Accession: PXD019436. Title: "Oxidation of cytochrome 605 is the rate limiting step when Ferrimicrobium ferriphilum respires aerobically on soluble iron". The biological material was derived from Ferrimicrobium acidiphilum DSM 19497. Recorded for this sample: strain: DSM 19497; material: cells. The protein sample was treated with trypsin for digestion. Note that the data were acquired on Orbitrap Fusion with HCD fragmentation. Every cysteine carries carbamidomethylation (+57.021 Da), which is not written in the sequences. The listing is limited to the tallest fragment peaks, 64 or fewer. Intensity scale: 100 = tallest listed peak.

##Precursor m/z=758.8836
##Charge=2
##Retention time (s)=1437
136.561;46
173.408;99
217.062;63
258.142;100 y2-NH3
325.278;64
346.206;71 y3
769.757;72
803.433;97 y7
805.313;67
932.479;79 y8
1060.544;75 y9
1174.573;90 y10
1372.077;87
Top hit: TLQNQETDQLAQK, very likely
Chemical formula: C62H105N19O25
Precursor mass error: -0.2 ppm
Bonds covered: 5 of 12
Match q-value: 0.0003
Source protein: Cell wall synthesis protein Wag31 (FEAC_18950, A0A0D8FTG4)
Measured neutral mass: 1515.753 Da